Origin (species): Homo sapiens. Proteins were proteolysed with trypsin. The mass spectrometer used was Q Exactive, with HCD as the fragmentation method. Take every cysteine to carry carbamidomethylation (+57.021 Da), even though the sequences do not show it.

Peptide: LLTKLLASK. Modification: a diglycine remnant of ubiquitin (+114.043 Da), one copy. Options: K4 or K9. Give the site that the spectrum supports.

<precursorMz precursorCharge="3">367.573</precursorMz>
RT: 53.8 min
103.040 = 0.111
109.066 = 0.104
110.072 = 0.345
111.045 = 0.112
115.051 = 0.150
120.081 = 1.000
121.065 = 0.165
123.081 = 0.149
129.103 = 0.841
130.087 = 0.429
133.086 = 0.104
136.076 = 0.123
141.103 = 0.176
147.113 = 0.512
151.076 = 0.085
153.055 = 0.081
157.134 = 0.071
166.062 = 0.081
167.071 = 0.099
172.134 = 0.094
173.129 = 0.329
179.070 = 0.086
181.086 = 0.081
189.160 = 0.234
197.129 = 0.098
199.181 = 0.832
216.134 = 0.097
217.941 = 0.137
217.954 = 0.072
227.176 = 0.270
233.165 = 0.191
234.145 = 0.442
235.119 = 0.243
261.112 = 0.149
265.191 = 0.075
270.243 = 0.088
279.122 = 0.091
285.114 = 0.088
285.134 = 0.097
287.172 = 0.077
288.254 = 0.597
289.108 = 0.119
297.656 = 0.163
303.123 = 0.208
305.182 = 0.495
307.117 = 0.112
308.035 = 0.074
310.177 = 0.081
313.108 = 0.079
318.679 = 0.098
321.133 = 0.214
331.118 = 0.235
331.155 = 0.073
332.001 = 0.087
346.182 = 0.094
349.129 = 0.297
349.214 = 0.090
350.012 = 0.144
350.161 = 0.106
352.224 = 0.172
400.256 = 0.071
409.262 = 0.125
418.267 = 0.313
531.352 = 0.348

K4 accounts for y1 at 147.113, y2 at 234.145 and y3 at 305.182, which K9 cannot do. LLTK(+114.04)LLASK, modified at K4.

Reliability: high, 99%
What each peak is:
y1 147.113
y2 234.145
y3 305.182
y4 418.267
y5 531.352
b2 227.176
y1-H2O 129.103
y1-NH3 130.087
y2-H2O 216.134
y3-H2O 287.172
y4-H2O 400.256
a2 199.181